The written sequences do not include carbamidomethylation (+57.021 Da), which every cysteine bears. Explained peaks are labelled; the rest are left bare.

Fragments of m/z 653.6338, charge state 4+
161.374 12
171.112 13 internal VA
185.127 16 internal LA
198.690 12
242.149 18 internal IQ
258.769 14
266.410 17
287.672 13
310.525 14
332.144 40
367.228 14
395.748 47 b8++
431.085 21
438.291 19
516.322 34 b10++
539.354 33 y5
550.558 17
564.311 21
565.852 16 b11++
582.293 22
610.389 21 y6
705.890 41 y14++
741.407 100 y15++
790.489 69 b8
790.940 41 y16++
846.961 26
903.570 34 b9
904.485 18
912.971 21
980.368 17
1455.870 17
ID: KIHGVLAAIQVADAAACALKAPPVVK 90%
Molecular formula: C118H203N33O31S | Precursor error: +0.7 ppm | Explained intensity: 59% | Bond coverage: 7 of 25 | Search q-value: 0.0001 | Organism: Mycolicibacterium smegmatis

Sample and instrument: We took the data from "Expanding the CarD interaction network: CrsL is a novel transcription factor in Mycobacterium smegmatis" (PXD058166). Sample organism: Mycolicibacterium smegmatis. Experimental condition: material: cells; genotype: ApeB-FLAG; treatment: anhydrotetracycline induction; dose: 10 ng/mL anhydrotetracycline; time: stationary phase (24 h); medium: Middlebrook 7H9 with 0.2% glycerol and 0.05% Tween 80; extract: anti-FLAG immunoprecipitation eluate. Enzyme: trypsin. Mass spectrometer Orbitrap Fusion Lumos, fragmentation HCD.